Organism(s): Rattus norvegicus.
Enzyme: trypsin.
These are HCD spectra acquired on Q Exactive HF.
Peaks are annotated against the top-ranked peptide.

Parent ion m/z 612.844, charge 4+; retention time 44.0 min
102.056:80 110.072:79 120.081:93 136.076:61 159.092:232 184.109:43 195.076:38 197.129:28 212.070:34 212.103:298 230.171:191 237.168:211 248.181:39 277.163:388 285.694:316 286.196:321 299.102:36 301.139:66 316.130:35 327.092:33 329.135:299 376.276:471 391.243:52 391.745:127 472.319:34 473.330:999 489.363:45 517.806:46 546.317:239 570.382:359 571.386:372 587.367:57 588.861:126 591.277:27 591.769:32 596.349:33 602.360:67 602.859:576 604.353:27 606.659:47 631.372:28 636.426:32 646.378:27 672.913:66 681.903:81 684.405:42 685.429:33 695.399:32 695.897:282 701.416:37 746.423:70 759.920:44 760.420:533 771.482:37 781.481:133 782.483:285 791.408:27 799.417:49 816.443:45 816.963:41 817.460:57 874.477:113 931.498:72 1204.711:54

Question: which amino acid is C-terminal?
Lysine, i.e. K.

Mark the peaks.
m/z 376.276: y1 +K[TMT6plex]
m/z 473.330: y2 +P
m/z 237.168: y2 2+
m/z 587.367: y3 +N
m/z 701.416: y4 +N
m/z 816.443: y5 +D
m/z 517.806: b5 2+
m/z 546.317: b6 2+ +G
m/z 1204.711: b7 +L
m/z 602.859: b7 2+
m/z 695.897: b8 2+ +W
m/z 760.420: b9 2+ +E
m/z 816.963: b10 2+ +I
m/z 874.477: b11 2+ +D
m/z 931.498: b12 2+ +N
m/z 799.417: y5-NH3
m/z 184.109: internal-NP-CO
m/z 212.103: internal-NP
m/z 316.130: internal-WE
m/z 102.056: immonium E
m/z 120.081: immonium F
m/z 159.092: immonium W
m/z 230.171: tag ion
m/z 817.460: b10 2+ isotope

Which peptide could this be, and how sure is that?
[TMT6plex]-K[TMT6plex]GFNEGLWEIDNNPK[TMT6plex] [near certain, 99%]

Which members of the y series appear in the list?
y1, y2, y3, y4 and y5.

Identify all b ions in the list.
b5, b6, b7, b8, b9, b10, b11 and b12.

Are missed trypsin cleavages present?
The chain stayed uncut after K1, which makes 1.

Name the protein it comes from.
PC4 and SFRS1-interacting protein (Psip1, Q812D1), residues 75 to 89.